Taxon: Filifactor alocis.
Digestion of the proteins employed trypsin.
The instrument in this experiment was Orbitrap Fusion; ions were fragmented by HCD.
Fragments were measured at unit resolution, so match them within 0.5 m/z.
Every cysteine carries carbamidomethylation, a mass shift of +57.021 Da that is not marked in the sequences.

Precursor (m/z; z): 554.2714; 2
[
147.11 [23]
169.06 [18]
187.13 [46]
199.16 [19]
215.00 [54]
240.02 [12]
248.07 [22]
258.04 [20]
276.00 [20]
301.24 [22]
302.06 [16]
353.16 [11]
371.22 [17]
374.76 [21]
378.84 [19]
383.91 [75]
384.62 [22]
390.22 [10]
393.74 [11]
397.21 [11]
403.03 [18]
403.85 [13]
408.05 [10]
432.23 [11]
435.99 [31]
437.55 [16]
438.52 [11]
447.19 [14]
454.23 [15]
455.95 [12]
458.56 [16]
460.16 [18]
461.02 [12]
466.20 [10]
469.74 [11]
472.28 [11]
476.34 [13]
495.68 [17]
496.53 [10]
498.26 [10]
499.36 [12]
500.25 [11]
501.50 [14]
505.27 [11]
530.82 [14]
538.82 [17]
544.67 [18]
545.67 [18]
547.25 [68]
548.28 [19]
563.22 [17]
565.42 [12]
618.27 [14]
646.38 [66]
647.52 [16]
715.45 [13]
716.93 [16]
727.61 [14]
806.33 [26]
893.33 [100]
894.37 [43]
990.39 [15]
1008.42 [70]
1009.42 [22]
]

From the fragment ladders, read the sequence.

The precursor at m/z 554.2714, charge 2+, has a neutral mass of 1106.528 Da.

y ions read from the C-terminal end; the starting point is water plus a proton (19.018):
y1 147.11: +128.09 = K/Q
y2 276.00: +128.89 = E
y4 460.16: +184.16 = a gap that may be A + L/I, or P + S (this step gives no order)
y5 547.25: +87.09 = S
y6 646.38: +99.13 = V
y7 806.33: +159.95 = C(+57.02)
y8 893.33: +87.00 = S
y9 1008.42: +115.09 = D
Spacing between the final y ion and MH+: 99.12 = V

b ladder from the N-terminus, baseline proton = 1.007:
b2 215.00: +213.99 = a gap that may be D + V, or L/I + T (this step gives no order)
b3 302.06: +87.06 = S

Together the steps give VDSCVS(184.16 Da)E(K/Q), with each open stretch written as its mass.

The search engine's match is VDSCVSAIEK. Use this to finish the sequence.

AI weighs 184.121, for the gap of 184.16.
The peptide's calculated mass is 1106.528 Da.

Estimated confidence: 0.99
Peak labels: 147.11: y1, 187.13: a2, 215.00: b2, 258.04: y2-H2O, 276.00: y2, 302.06: b3, 371.22: y3-H2O, 447.19: y8++, 460.16: y4, 547.25: y5, 548.28: y5 13C, 646.38: y6, 647.52: y6 13C, 806.33: y7, 893.33: y8, 894.37: y8 13C, 990.39: y9-H2O, 1008.42: y9, 1009.42: y9 13C